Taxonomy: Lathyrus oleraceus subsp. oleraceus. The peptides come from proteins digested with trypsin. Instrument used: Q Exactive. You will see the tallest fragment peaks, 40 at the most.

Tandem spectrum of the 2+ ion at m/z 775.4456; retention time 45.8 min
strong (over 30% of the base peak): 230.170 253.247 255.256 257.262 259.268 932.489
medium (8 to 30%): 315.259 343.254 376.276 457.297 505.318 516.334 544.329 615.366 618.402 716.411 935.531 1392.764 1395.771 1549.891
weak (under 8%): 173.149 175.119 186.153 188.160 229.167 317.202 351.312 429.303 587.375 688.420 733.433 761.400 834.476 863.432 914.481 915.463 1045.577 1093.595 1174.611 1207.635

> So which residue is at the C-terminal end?
K, that is, lysine.

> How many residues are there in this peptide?
It has 10 residues.

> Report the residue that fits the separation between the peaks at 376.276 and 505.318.
The gap amounts to 129.042; the matching residue is glutamate (E) at residue mass 129.043.

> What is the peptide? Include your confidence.
[TMT6plex]-LNSATTDLEK[TMT6plex]
Probability correct: 99%
Alternative assignments: none close

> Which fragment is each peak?
376.276 is y1, 505.318 is y2, 618.402 is y3, 733.433 is y4, 834.476 is y5, 935.531 is y6, 1093.595 is y8, 1207.635 is y9, 343.254 is b1, 457.297 is b2, 544.329 is b3, 615.366 is b4, 716.411 is b5, 932.489 is b7, 1045.577 is b8, 1174.611 is b9, 914.481 is b7-H2O, 915.463 is b7-NH3, 315.259 is a1, 429.303 is a2, 516.334 is a3, 587.375 is a4, 688.420 is a5, 1549.891 is prec, 230.170 is tag ion

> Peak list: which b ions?
b1, b2, b3, b4, b5, b7, b8 and b9.